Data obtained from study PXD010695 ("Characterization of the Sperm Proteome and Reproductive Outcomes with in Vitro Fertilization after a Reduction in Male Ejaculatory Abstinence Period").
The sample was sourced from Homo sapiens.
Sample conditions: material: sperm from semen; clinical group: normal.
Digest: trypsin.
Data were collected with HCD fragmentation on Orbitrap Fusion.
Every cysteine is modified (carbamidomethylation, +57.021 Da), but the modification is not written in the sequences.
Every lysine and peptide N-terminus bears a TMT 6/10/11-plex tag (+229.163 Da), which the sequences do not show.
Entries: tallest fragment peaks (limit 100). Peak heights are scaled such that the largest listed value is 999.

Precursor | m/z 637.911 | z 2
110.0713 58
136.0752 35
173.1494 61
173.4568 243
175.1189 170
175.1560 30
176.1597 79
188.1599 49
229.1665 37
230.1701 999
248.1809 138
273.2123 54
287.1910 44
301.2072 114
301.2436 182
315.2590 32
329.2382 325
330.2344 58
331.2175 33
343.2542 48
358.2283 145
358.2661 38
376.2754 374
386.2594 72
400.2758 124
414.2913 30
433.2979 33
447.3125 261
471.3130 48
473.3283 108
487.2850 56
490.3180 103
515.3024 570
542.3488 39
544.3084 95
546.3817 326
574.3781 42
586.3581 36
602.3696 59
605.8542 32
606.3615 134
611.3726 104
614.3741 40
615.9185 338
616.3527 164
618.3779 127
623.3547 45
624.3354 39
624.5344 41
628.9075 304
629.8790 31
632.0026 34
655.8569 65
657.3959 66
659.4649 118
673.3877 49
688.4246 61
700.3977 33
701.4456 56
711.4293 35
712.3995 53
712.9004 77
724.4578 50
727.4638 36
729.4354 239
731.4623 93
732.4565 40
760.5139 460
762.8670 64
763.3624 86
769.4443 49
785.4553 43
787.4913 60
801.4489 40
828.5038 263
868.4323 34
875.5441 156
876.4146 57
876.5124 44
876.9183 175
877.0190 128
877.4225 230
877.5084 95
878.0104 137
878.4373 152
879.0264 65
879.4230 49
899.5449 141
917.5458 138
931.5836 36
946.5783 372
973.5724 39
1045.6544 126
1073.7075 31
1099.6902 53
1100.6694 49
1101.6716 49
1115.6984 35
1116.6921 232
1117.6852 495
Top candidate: VADTIVAK
Est. probability: 0.99
PTMs: only the fixed ones; Chemical formula: C52[13C]8H105N11[15N]2O16; Calculated monoisotopic mass: 1273.8011 Da; Explained intensity: 46%; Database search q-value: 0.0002; Organism: Homo sapiens; Order not fixed by the main ion series: none
Peak assignments: 230.1701 -> intact tag | 301.2436 -> a1+ | 329.2382 -> b1+ | 330.2344 -> y4++ | 358.2661 -> y1-H2O+ | 376.2754 -> y1+ | 400.2758 -> b2+ | 447.3125 -> y2+ | 515.3024 -> b3+ | 546.3817 -> y3+ | 616.3527 -> b4+ | 628.9075 -> p-H2O++ | 659.4649 -> y4+ | 711.4293 -> b5-H2O+ | 729.4354 -> b5+ | 760.5139 -> y5+ | 828.5038 -> b6+ | 875.5441 -> y6+ | 899.5449 -> b7+ | 946.5783 -> y7+